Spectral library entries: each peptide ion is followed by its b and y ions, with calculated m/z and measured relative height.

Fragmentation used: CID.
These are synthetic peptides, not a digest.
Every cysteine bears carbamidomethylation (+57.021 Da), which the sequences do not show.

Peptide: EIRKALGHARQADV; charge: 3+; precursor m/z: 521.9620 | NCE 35
mz=200.12 int=1 b3++
mz=233.11 int=2 y2+
mz=264.17 int=1 b4++
mz=299.69 int=1 b5++
mz=304.15 int=1 y3+
mz=356.23 int=1 b6++
mz=398.71 int=27 y7++
mz=399.24 int=27 b3+
mz=427.22 int=10 y8++
mz=432.21 int=2 y4+
mz=453.27 int=32 b8++
mz=488.79 int=100 b9++
mz=527.33 int=1 b4+
mz=566.84 int=8 b10++
mz=583.33 int=2 y11++
mz=588.31 int=13 y5+
mz=598.37 int=3 b5+
mz=630.87 int=6 b11++
mz=659.35 int=31 y6+
mz=661.38 int=4 y12++
mz=666.39 int=13 b12++
mz=711.45 int=3 b6+
mz=717.92 int=1 y13++
mz=723.90 int=48 b13++
mz=768.47 int=14 b7+
mz=796.41 int=4 y7+
mz=853.43 int=6 y8+
mz=966.51 int=1 y9+

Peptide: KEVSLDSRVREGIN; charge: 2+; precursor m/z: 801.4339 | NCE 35
mz=246.14 int=1 y2+
mz=258.14 int=1 b2+
mz=303.17 int=1 y3+
mz=357.21 int=4 b3+
mz=380.20 int=1 b7++
mz=422.24 int=1 y7++
mz=432.21 int=1 y4+
mz=444.25 int=1 b4+
mz=458.25 int=3 b8++
mz=465.76 int=8 y8++
mz=507.78 int=1 b9++
mz=523.27 int=2 y9++
mz=557.33 int=5 b5+
mz=579.81 int=2 y10++
mz=585.83 int=9 b10++
mz=588.31 int=4 y5+
mz=623.33 int=5 y11++
mz=650.35 int=16 b11++
mz=672.36 int=100 b6+
mz=672.87 int=100 y12++
mz=678.87 int=17 b12++
mz=687.38 int=19 y6+
mz=735.41 int=50 b13++
mz=737.39 int=17 y13++
mz=759.39 int=3 b7+
mz=843.48 int=2 y7+
mz=915.49 int=9 b8+
mz=930.51 int=56 y8+
mz=1014.56 int=4 b9+
mz=1045.54 int=3 y9+
mz=1170.66 int=2 b10+
mz=1245.65 int=1 y11+
mz=1299.70 int=1 b11+
mz=1344.72 int=3 y12+
mz=1356.72 int=1 b12+
mz=1469.81 int=1 b13+

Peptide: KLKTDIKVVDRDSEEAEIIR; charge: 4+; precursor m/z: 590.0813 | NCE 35
mz=175.12 int=1 y1+
mz=196.12 int=1 b5+++
mz=201.15 int=1 y3++
mz=233.82 int=1 b6+++
mz=236.17 int=1 b4++
mz=242.19 int=4 b2+
mz=276.52 int=1 b7+++
mz=288.20 int=2 y2+
mz=301.19 int=1 y5++
mz=309.54 int=1 b8+++
mz=342.56 int=1 b9+++
mz=350.22 int=1 b6++
mz=370.28 int=2 b3+
mz=380.90 int=1 b10+++
mz=401.29 int=4 y3+
mz=414.27 int=6 b7++
mz=430.23 int=1 y7++
mz=432.94 int=1 b11+++
mz=444.88 int=1 y11+++
mz=463.81 int=4 b8++
mz=471.28 int=3 b12+++
mz=471.33 int=3 b4+
mz=500.29 int=1 b13+++
mz=510.93 int=1 y13+++
mz=513.34 int=2 b9++
mz=530.33 int=4 y4+
mz=531.26 int=2 y9++
mz=543.31 int=3 b14+++
mz=553.63 int=19 y14+++
mz=586.32 int=1 b15+++
mz=586.36 int=1 b5+
mz=591.32 int=1 y15+++
mz=601.37 int=4 y5+
mz=609.31 int=7 y10++
mz=629.67 int=1 y16+++
mz=653.01 int=2 b17+++
mz=663.35 int=3 y17+++
mz=666.82 int=5 y11++
mz=699.44 int=6 b6+
mz=706.05 int=11 y18+++
mz=706.42 int=11 b12++
mz=716.36 int=38 y12++
mz=728.40 int=2 b19+++
mz=730.41 int=4 y6+
mz=743.74 int=33 y19+++
mz=765.89 int=100 y13++
mz=814.45 int=2 b14++
mz=827.53 int=2 b7+
mz=829.94 int=5 y14++
mz=859.45 int=1 y7+
mz=878.98 int=1 b15++
mz=886.48 int=1 y15++
mz=914.49 int=1 b16++
mz=926.60 int=1 b8+
mz=946.48 int=2 y8+
mz=979.02 int=1 b17++
mz=994.52 int=3 y17++
mz=1025.67 int=1 b9+
mz=1035.56 int=1 b18++
mz=1058.57 int=1 y18++
mz=1061.51 int=1 y9+
mz=1115.11 int=1 y19++
mz=1140.70 int=1 b10+
mz=1217.61 int=1 y10+
mz=1332.64 int=1 y11+

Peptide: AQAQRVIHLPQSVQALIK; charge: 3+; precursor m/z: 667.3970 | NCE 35
mz=200.10 int=1 b2+
mz=260.20 int=2 y2+
mz=271.14 int=1 b3+
mz=278.15 int=1 b5++
mz=336.23 int=1 y6++
mz=373.28 int=3 y3+
mz=384.23 int=2 b7++
mz=399.20 int=1 b4+
mz=443.77 int=2 y8++
mz=444.32 int=5 y4+
mz=452.76 int=84 b8++
mz=492.30 int=77 y9++
mz=509.30 int=99 b9++
mz=548.84 int=17 y10++
mz=555.30 int=3 b5+
mz=557.83 int=2 b10++
mz=572.38 int=4 y5+
mz=617.37 int=2 y11++
mz=621.86 int=5 b11++
mz=654.37 int=5 b6+
mz=671.45 int=2 y6+
mz=673.91 int=1 y12++
mz=714.91 int=3 b13++
mz=758.48 int=12 y7+
mz=767.45 int=20 b7+
mz=778.94 int=4 b14++
mz=801.50 int=3 y14++
mz=814.46 int=19 b15++
mz=865.53 int=2 y15++
mz=871.00 int=28 b16++
mz=886.54 int=12 y8+
mz=901.04 int=10 y16++
mz=904.51 int=20 b8+
mz=927.54 int=15 b17++
mz=983.59 int=100 y9+
mz=1017.60 int=47 b9+
mz=1096.67 int=6 y10+
mz=1114.65 int=1 b10+
mz=1233.73 int=2 y11+

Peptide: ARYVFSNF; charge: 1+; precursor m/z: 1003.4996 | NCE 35
mz=367.16 int=4 y3+
mz=391.21 int=7 b3+
mz=490.28 int=4 b4+
mz=514.23 int=8 y4+
mz=613.30 int=2 y5+
mz=637.35 int=10 b5+
mz=724.38 int=8 b6+
mz=776.36 int=7 y6+
mz=838.42 int=100 b7+
mz=932.46 int=7 y7+

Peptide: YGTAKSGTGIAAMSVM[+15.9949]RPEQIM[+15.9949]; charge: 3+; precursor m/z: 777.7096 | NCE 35
mz=221.09 int=1 b2+
mz=261.14 int=1 b5++
mz=279.14 int=4 y2+
mz=322.14 int=1 b3+
mz=333.17 int=1 b7++
mz=393.18 int=1 b4+
mz=395.20 int=1 y6++
mz=407.20 int=2 y3+
mz=412.20 int=1 b9++
mz=504.26 int=2 b11++
mz=518.25 int=1 y8++
mz=521.27 int=2 b5+
mz=536.24 int=1 y4+
mz=539.78 int=4 b12++
mz=561.77 int=2 y9++
mz=605.30 int=4 b13++
mz=608.30 int=1 b6+
mz=627.29 int=4 y10++
mz=633.29 int=20 y5+
mz=648.82 int=4 b14++
mz=662.81 int=4 y11++
mz=665.33 int=1 b7+
mz=698.33 int=7 y12++
mz=698.35 int=7 b15++
mz=754.87 int=3 y13++
mz=766.37 int=3 b8+
mz=783.38 int=1 y14++
mz=789.39 int=10 y6+
mz=823.39 int=1 b9+
mz=849.92 int=65 b17++
mz=862.41 int=1 y16++
mz=898.45 int=2 b18++
mz=905.93 int=1 y17++
mz=936.43 int=20 y7+
mz=936.48 int=20 b10+
mz=962.97 int=14 b19++
mz=1005.49 int=1 y19++
mz=1007.52 int=3 b11+
mz=1027.00 int=52 b20++
mz=1035.50 int=100 y8+
mz=1078.55 int=4 b12+
mz=1083.54 int=87 b21++
mz=1084.53 int=37 y21++
mz=1122.53 int=5 y9+
mz=1209.59 int=1 b13+
mz=1253.57 int=2 y10+
mz=1296.63 int=1 b14+
mz=1324.61 int=1 y11+
mz=1395.64 int=1 y12+
mz=1395.69 int=1 b15+

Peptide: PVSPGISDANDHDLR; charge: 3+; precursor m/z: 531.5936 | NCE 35
mz=175.12 int=1 y1+
mz=197.13 int=8 b2+
mz=202.12 int=1 y3++
mz=270.65 int=1 y4++
mz=284.16 int=8 b3+
mz=288.20 int=19 y2+
mz=328.16 int=1 y5++
mz=381.21 int=1 b4+
mz=385.18 int=1 y6++
mz=403.23 int=1 y3+
mz=420.70 int=6 y7++
mz=438.23 int=1 b5+
mz=478.22 int=1 y8++
mz=521.73 int=5 y9++
mz=540.29 int=2 y4+
mz=551.32 int=2 b6+
mz=578.27 int=1 y10++
mz=595.78 int=1 b12++
mz=606.78 int=6 y11++
mz=638.35 int=1 b7+
mz=653.29 int=27 b13++
mz=655.31 int=31 y12++
mz=655.32 int=31 y5+
mz=698.83 int=100 y13++
mz=709.83 int=1 b14++
mz=748.36 int=6 y14++
mz=753.38 int=3 b8+
mz=769.36 int=2 y6+
mz=824.41 int=1 b9+
mz=840.40 int=1 y7+
mz=938.46 int=1 b10+
mz=955.42 int=1 y8+
mz=1042.45 int=2 y9+
mz=1053.48 int=1 b11+
mz=1155.54 int=1 y10+
mz=1212.56 int=1 y11+

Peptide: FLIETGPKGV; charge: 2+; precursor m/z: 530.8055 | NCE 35
mz=175.11 int=5 y2+
mz=229.14 int=2 y5++
mz=261.16 int=48 b2+
mz=303.20 int=3 y3+
mz=344.19 int=2 y7++
mz=374.24 int=11 b3+
mz=400.26 int=18 y4+
mz=400.73 int=18 y8++
mz=443.76 int=2 b8++
mz=457.27 int=32 y9++
mz=457.28 int=32 y5+
mz=472.27 int=19 b9++
mz=503.29 int=23 b4+
mz=558.32 int=40 y6+
mz=604.33 int=9 b5+
mz=661.36 int=4 b6+
mz=687.37 int=49 y7+
mz=758.41 int=2 b7+
mz=800.45 int=100 y8+
mz=886.50 int=9 b8+
mz=913.54 int=4 y9+
mz=943.52 int=7 b9+

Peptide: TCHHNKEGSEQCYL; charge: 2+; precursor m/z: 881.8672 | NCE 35
mz=295.17 int=4 y2+
mz=399.14 int=19 b3+
mz=455.20 int=14 y3+
mz=482.71 int=4 b8++
mz=536.20 int=25 b4+
mz=557.25 int=2 y9++
mz=583.25 int=7 y4+
mz=614.27 int=3 y10++
mz=650.25 int=18 b5+
mz=682.80 int=24 y11++
mz=734.79 int=60 b12++
mz=751.33 int=42 y12++
mz=778.34 int=20 b6+
mz=799.33 int=13 y6+
mz=816.32 int=100 b13++
mz=831.34 int=9 y13++
mz=856.35 int=23 y7+
mz=907.38 int=5 b7+
mz=964.41 int=10 b8+
mz=985.39 int=10 y8+
mz=1051.44 int=7 b9+
mz=1113.49 int=19 y9+
mz=1180.48 int=38 b10+
mz=1227.53 int=33 y10+
mz=1308.54 int=34 b11+
mz=1364.59 int=36 y11+
mz=1501.65 int=7 y12+

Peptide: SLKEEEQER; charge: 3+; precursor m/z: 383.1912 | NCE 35
mz=165.11 int=1 b3++
mz=175.12 int=7 y1+
mz=201.12 int=20 b2+
mz=216.61 int=5 y3++
mz=281.14 int=3 y4++
mz=294.16 int=4 b5++
mz=304.16 int=13 y2+
mz=329.22 int=3 b3+
mz=345.66 int=2 y5++
mz=358.68 int=21 b6++
mz=410.18 int=3 y6++
mz=422.71 int=6 b7++
mz=432.22 int=22 y3+
mz=458.26 int=4 b4+
mz=474.23 int=100 y7++
mz=487.23 int=2 b8++
mz=530.77 int=10 y8++
mz=561.26 int=2 y4+
mz=587.30 int=4 b5+
mz=690.31 int=1 y5+
mz=716.35 int=2 b6+
mz=819.35 int=1 y6+
mz=844.40 int=1 b7+

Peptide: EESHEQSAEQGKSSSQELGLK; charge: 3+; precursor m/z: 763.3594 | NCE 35
mz=242.10 int=1 b4++
mz=259.09 int=1 b2+
mz=260.20 int=1 y2+
mz=280.18 int=1 y5++
mz=317.22 int=10 y3+
mz=346.12 int=1 b3+
mz=387.72 int=1 y7++
mz=414.16 int=1 b7++
mz=430.30 int=25 y4+
mz=431.24 int=8 y8++
mz=449.68 int=1 b8++
mz=474.75 int=2 y9++
mz=483.18 int=4 b4+
mz=514.20 int=2 b9++
mz=538.80 int=9 y10++
mz=559.34 int=7 y5+
mz=567.31 int=13 y11++
mz=578.23 int=1 b10++
mz=606.74 int=1 b11++
mz=612.23 int=9 b5+
mz=631.34 int=33 y12++
mz=670.79 int=6 b12++
mz=687.40 int=13 y6+
mz=695.86 int=10 y13++
mz=714.31 int=16 b13++
mz=731.38 int=16 y14++
mz=740.28 int=10 b6+
mz=757.82 int=100 b14++
mz=774.44 int=29 y7+
mz=774.90 int=29 y15++
mz=801.34 int=2 b15++
mz=827.32 int=3 b7+
mz=838.93 int=37 y16++
mz=861.47 int=30 y8+
mz=865.37 int=1 b16++
mz=898.35 int=7 b8+
mz=903.45 int=77 y17++
mz=948.50 int=81 y9+
mz=971.98 int=19 y18++
mz=986.43 int=4 b18++
mz=1015.49 int=26 y19++
mz=1027.40 int=14 b9+
mz=1076.59 int=6 y10+
mz=1080.01 int=1 y20++
mz=1133.62 int=15 y11+
mz=1155.45 int=8 b10+
mz=1212.48 int=8 b11+
mz=1261.67 int=1 y12+
mz=1340.57 int=1 b12+
mz=1390.72 int=1 y13+
mz=1514.64 int=1 b14+
mz=1548.79 int=1 y15+
mz=1601.67 int=1 b15+
mz=1676.84 int=1 y16+

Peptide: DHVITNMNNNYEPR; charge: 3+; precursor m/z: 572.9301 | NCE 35
mz=175.12 int=19 y1+
mz=201.11 int=2 y3++
mz=233.13 int=2 b4++
mz=253.09 int=13 b2+
mz=272.17 int=91 y2+
mz=282.64 int=3 y4++
mz=339.66 int=11 y5++
mz=352.16 int=17 b3+
mz=396.69 int=28 y6++
mz=401.21 int=82 y3+
mz=406.19 int=23 b7++
mz=453.71 int=48 y7++
mz=463.21 int=26 b8++
mz=465.25 int=32 b4+
mz=519.23 int=22 y8++
mz=520.23 int=42 b9++
mz=564.28 int=89 y4+
mz=566.29 int=5 b5+
mz=576.25 int=1 y9++
mz=577.26 int=7 b10++
mz=626.77 int=18 y10++
mz=658.79 int=67 b11++
mz=678.32 int=39 y5+
mz=680.34 int=47 b6+
mz=683.31 int=9 y11++
mz=723.31 int=100 b12++
mz=732.85 int=4 y12++
mz=771.84 int=8 b13++
mz=792.36 int=31 y6+
mz=801.38 int=4 y13++
mz=811.38 int=36 b7+
mz=906.41 int=22 y7+
mz=925.42 int=17 b8+
mz=1037.45 int=1 y8+
mz=1039.46 int=4 b9+
mz=1151.49 int=1 y9+
mz=1153.51 int=2 b10+

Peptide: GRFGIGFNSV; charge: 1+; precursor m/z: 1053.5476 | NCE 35
mz=319.16 int=5 y3+
mz=361.20 int=16 b3+
mz=418.22 int=11 b4+
mz=466.23 int=5 y4+
mz=523.25 int=13 y5+
mz=531.30 int=19 b5+
mz=588.33 int=24 b6+
mz=636.34 int=22 y6+
mz=693.36 int=31 y7+
mz=735.39 int=21 b7+
mz=840.43 int=55 y8+
mz=849.44 int=88 b8+
mz=936.47 int=100 b9+
mz=996.53 int=16 y9+

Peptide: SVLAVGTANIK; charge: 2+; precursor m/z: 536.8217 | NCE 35
mz=187.11 int=8 b2+
mz=260.20 int=2 y2+
mz=273.67 int=1 y5++
mz=300.19 int=15 b3+
mz=302.18 int=1 y6++
mz=351.71 int=1 y7++
mz=371.23 int=25 b4+
mz=374.24 int=12 y3+
mz=387.23 int=1 y8++
mz=443.77 int=31 y9++
mz=445.28 int=9 y4+
mz=470.30 int=45 b5+
mz=493.31 int=1 y10++
mz=546.32 int=14 y5+
mz=603.35 int=100 y6+
mz=628.37 int=5 b7+
mz=699.40 int=6 b8+
mz=702.41 int=39 y7+
mz=773.45 int=25 y8+
mz=813.45 int=3 b9+
mz=886.54 int=25 y9+
mz=926.53 int=5 b10+
mz=985.60 int=1 y10+